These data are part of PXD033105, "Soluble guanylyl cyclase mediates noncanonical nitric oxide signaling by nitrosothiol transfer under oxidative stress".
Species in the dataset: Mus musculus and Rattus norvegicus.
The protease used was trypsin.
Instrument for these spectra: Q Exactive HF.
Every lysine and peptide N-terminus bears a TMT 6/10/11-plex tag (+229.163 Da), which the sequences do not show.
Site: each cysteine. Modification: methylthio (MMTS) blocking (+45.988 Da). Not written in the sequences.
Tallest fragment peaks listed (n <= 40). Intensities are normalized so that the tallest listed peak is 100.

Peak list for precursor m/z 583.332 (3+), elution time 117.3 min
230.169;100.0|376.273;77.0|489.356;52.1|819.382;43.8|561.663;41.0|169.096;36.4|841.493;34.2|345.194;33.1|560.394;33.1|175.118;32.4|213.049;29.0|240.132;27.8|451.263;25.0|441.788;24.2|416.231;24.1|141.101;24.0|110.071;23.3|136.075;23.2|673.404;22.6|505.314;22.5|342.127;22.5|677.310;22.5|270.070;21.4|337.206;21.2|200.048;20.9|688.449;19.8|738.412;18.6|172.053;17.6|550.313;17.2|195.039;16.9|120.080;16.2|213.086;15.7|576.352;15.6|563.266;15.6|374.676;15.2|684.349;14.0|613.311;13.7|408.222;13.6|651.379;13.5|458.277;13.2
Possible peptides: {"DAM[+15.9949]NAAIQQAIK": "high"}
Modified residues: oxidation on M3
Calculated mass: 1746.9704 Da
Share of listed intensity explained: 42%
Backbone bonds with an ion: 9 of 11
Precursor neutral mass: 1746.974 Da
Residues the ladder does not order: I7-Q8
Peaks accounted for:
cleaved tag 230.17
b1 345.19
y1 376.27
b2 416.23
y2 489.36
y3 560.39
b3 563.27
b4-64 613.31
b4 677.31
b5-64 684.35
y4 688.45
b6 819.38